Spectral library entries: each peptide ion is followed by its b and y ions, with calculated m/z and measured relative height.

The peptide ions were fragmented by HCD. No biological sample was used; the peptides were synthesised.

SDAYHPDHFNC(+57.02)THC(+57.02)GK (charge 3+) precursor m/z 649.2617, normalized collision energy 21
203.0663 11 b2
274.1034 29 b3
437.1667 9 b4
438.6762 6 y7 2+
462.1858 11 b8 2+
512.2104 26 y8 2+
535.7200 18 b9 2+
574.2256 41 b5
580.7399 21 y9 2+
592.7414 11 b10 2+
672.7567 9 b11 2+
686.7797 100 y11 2+
755.3091 68 y12 2+
762.3022 6 y6
786.3053 8 b7
836.8408 28 y13 2+
872.3594 31 y14 2+
876.3451 10 y7
923.3642 13 b8

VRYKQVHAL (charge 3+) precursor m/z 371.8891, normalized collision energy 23
132.1019 20 y1
203.1390 17 y2
256.1768 7 b2
274.1712 6 b4 2+
284.1661 5 y5 2+
338.2005 6 b5 2+
340.1979 8 y3
348.2136 1 y6 2+
387.7347 3 b6 2+
419.2401 4 b3
429.7452 2 y7 2+
439.2664 9 y4
456.2641 100 b7 2+
491.7827 57 b8 2+
507.7958 8 y8 2+
547.3351 15 b4
567.3250 9 y5
774.4621 3 b6

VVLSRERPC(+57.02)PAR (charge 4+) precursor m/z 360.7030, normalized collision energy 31
175.1190 32 y1
300.6497 6 y5 2+
343.2088 17 y3
376.8612 3 y9 3+
378.7003 5 y6 2+
414.5559 77 y10 3+
443.2216 6 y7 2+
447.5787 100 y11 3+
503.2395 3 y4
521.2722 4 y8 2+
600.2922 21 y5
621.3302 3 y10 2+

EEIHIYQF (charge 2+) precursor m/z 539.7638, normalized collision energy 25
166.0863 100 y1
259.0925 6 b2
294.1448 15 y2
393.1951 3 b6 2+
457.2243 16 b7 2+
509.2354 14 b4
570.2922 1 y4
622.3195 27 b5
707.3511 2 y5
785.3828 47 b6
820.4352 6 y6
913.4414 58 b7

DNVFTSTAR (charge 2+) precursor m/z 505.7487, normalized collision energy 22
175.1190 3 y1
230.0771 86 b2
246.1561 3 y2
329.1456 53 b3
341.6796 2 y6 2+
347.2037 6 y3
391.2138 5 y7 2+
434.2358 20 y4
448.2352 3 y8 2+
476.2140 8 b4
535.2834 66 y5
577.2617 4 b5
682.3519 100 y6
781.4203 22 y7

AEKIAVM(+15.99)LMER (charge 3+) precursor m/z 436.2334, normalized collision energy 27
175.1190 21 y1
201.0870 24 b2
257.1552 2 b5 2+
274.6467 2 y4 2+
304.1616 32 y2
306.6894 4 b6 2+
329.1819 9 b3
348.1644 21 y5 2+
380.2071 11 b7 2+
397.6986 5 y6 2+
435.2020 61 y3
436.7491 14 b8 2+
442.2660 14 b4
513.3031 64 b5
548.2861 97 y4
553.8066 42 y9 2+
612.3715 100 b6
618.3279 11 y10 2+
695.3215 84 y5
759.4069 13 b7
794.3899 9 y6
865.4270 21 y7
978.5111 11 y8

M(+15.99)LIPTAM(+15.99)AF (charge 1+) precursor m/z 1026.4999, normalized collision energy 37
166.0863 4 y1
237.1234 9 y2
261.1267 74 b2
374.2108 100 b3
384.1588 25 y3
455.1959 7 y4
471.2636 1 b4
556.2436 3 y5
653.2963 28 y6
766.3804 1 y7

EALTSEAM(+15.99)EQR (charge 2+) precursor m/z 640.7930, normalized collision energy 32
175.1190 42 y1
201.0870 67 b2
303.1775 13 y2
314.1711 22 b3
415.2187 7 b4
484.2111 6 y8 2+
540.7531 12 y9 2+
576.2717 8 y10 2+
579.2555 24 y4
631.2933 10 b6
650.2927 58 y5
779.3352 45 y6
866.3672 100 y7
967.4149 83 y8
1080.4990 18 y9

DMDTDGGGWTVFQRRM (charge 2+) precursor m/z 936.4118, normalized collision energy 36
150.0583 1 y1
247.0747 9 b2
306.1594 5 y2
362.1017 7 b3
462.2606 1 y3
463.1493 2 b4
562.2951 1 y8 2+
578.1763 1 b5
590.3192 1 y4
590.8058 2 y9 2+
619.3166 2 y10 2+
635.1978 1 b6
647.8273 100 y11 2+
692.2192 1 b7
705.3408 3 y12 2+
737.3875 1 y5
749.2407 2 b8
755.8646 39 y13 2+
813.3781 11 y14 2+
836.4559 1 y6
861.8863 4 b15 2+
878.8983 27 y15 2+
937.5037 1 y7
1036.3677 1 b10
1237.6259 1 y10
1294.6473 1 y11

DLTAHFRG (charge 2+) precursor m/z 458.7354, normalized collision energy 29
229.1183 40 b2
232.1404 5 y2
258.6375 31 y4 2+
294.1561 23 y5 2+
330.1660 18 b3
344.6799 86 y6 2+
379.2088 29 y3
401.2219 25 y7 2+
421.2194 4 b7 2+
516.2678 64 y4
538.2620 4 b5
587.3049 65 y5
688.3525 100 y6

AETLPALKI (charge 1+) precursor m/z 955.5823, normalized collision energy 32
201.0870 13 b2
260.1969 26 y2
302.1347 43 b3
373.2809 12 y3
415.2187 13 b4
444.3181 3 y4
512.2715 5 b5
541.3708 100 y5
583.3086 16 b6
654.4549 6 y6
696.3926 10 b7
755.5026 8 y7
824.4876 2 b8